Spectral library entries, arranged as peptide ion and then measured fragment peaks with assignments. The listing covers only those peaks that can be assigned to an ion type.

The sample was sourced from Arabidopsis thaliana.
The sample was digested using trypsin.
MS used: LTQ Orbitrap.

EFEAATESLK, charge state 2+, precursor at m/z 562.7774
{120.081, 25} Imm-F
{147.112, 15} y1
{173.128, 22} internal-SL-CO
{201.123, 17} internal-SL
{249.124, 49} a2
{259.108, 16} b2-H2O
{277.118, 24} b2
{388.151, 28} b3-H2O
{459.189, 19} b4-H2O
{476.273, 20} y4
{577.323, 50} y5
{648.357, 70} y6
{719.393, 100} y7
{830.413, 23} y8-H2O
{848.440, 48} y8
Confidence in the match: 0.99

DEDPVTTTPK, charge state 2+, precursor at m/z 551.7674
{213.087, 9} internal-DP
{217.082, 64} a2
{244.166, 16} y2
{245.077, 50} b2
{360.101, 16} b3
{372.219, 44} y7++
{446.257, 12} y4
{547.308, 35} y5
{743.429, 100} y7
{858.458, 48} y8
{970.462, 8} y9-NH3
Confidence in the match: 0.99